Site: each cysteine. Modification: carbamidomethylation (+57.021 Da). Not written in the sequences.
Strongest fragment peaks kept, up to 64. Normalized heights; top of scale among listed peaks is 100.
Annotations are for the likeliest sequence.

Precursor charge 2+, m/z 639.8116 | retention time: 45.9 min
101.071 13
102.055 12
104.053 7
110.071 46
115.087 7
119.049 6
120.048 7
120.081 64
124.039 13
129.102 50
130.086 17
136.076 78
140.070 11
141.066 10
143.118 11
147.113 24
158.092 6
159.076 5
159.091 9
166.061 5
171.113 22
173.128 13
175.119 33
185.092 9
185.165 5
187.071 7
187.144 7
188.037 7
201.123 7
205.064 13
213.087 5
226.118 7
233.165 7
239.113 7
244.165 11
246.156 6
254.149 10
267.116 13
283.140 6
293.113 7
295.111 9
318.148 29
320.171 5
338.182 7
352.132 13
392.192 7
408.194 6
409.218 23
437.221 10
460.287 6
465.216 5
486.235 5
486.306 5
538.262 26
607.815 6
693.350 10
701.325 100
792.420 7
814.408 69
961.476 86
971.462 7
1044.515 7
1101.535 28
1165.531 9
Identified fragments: y1 +R = 175.119, y2 +A = 246.156, y3 +Y = 409.218, y4 +E = 538.262, y5 +Y = 701.325, y6 +L = 814.408, y7 +F = 961.476, y9 +GM(ox) = 1165.531, b2 +LG = 171.113, b3 +M(ox) = 318.148, b4 +F = 465.216, y1-17 = 158.092, y3-17 = 392.192, y8-64 = 1044.515, y9-64 = 1101.535, b3-64 = 254.149, a2 = 143.118, a4 = 437.221, p-64(2+) = 607.815, internal-GM(ox) = 205.064, internal-M(ox)F-28 = 267.116, internal-YE = 293.113, internal-M(ox)F = 295.111, internal-GM(ox)F = 352.132, internal-M(ox)FL = 408.194, imm. E = 102.055, imm. M = 104.053, imm. F = 120.081, imm. Y = 136.076
Candidate sequences:
1. LGM(ox)FLYEYAR [0.99]
Modified residues: oxidation on M3
Elemental formula: C60H87N13O16S
Calculated monoisotopic mass: 1277.6114 Da
Precursor error: -2.2 ppm
Explained intensity: 66%
Bonds covered: 9 of 9
Protein match: Albumin (ALB, P02768)
Protein's organism: Homo sapiens
Measured neutral mass: 1277.609 Da

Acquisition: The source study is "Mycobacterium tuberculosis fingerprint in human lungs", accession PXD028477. Species in the dataset: Homo sapiens and Mycobacterium tuberculosis H37Rv. Sample conditions: material: exhaled breath condensate; extract: total protein, trypsin digest. Protein cleavage by trypsin. The spectra were recorded on Q Exactive HF-X.